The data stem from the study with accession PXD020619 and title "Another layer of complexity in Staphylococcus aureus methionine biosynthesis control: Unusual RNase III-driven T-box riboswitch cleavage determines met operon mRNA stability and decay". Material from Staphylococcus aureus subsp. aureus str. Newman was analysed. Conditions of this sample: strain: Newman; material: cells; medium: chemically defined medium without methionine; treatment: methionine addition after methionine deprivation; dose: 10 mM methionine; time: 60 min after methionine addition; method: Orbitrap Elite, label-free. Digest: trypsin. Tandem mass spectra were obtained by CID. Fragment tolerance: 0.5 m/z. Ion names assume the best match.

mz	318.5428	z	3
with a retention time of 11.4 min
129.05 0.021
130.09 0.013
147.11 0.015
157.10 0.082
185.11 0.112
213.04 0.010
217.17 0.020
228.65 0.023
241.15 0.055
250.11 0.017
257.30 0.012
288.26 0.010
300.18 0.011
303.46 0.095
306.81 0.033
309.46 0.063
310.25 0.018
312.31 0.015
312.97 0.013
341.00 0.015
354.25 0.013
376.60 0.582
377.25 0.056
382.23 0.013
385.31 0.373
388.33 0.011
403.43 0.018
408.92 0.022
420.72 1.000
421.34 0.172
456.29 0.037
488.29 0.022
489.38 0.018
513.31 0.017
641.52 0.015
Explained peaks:
420.72 → y7++
385.31 → y6++
185.11 → b2
157.10 → a2 or b3++
456.29 → y4
228.65 → y4++
129.05 → y1-H2O
Peptide candidates:
  IAQK(cam)PIVK (fairly high)
Chemical formula: C44H80N12O11
Precursor mass error: -0.4 ppm
Share of listed intensity explained: 55%
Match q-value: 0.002